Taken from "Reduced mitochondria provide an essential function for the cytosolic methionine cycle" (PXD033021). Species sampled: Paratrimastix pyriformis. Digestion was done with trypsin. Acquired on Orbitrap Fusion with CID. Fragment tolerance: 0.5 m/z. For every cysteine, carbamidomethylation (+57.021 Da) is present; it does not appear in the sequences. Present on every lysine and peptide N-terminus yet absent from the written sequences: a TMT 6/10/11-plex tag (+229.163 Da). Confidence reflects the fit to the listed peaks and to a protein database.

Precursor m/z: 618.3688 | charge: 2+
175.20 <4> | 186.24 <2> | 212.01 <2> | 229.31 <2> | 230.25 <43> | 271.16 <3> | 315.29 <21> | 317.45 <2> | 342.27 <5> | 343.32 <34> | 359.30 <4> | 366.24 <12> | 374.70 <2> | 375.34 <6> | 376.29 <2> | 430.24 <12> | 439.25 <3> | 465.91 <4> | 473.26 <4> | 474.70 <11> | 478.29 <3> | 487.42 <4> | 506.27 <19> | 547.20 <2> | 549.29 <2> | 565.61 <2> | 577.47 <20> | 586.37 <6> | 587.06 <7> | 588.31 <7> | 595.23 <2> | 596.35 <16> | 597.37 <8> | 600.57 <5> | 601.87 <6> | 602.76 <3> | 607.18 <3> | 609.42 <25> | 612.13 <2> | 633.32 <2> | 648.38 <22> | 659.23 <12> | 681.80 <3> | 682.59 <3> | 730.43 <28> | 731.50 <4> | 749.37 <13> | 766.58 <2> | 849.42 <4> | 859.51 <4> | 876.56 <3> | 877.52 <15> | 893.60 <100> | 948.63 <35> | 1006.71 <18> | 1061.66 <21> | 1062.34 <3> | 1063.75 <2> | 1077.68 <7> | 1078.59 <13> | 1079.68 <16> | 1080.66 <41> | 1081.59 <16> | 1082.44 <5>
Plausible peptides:
* IYAATQALR [secure]
Mods: only the fixed ones
Chemical formula: C53[13C]4H95N14[15N]O15
Precursor error: -0.5 ppm
Bonds covered: 8 of 8
Protein's organism: Paratrimastix pyriformis
Measured neutral mass: 1234.723 Da
Order not fixed by the main ion series: none
Assigned peaks: [(893.60, "y8"), (948.63, "b7"), (343.32, "b1"), (730.43, "y7"), (609.42, "parent-H2O 2+"), (648.38, "b4"), (1061.66, "b8"), (315.29, "a1"), (577.47, "b3"), (506.27, "b2"), (877.52, "b6"), (749.37, "b5"), (659.23, "y6"), (342.27, "y3-NH3"), (175.20, "y1"), (859.51, "b6-H2O"), (359.30, "y3"), (487.42, "y4"), (271.16, "y2-NH3"), (876.56, "y8-NH3"), (478.29, "a2"), (549.29, "a3")]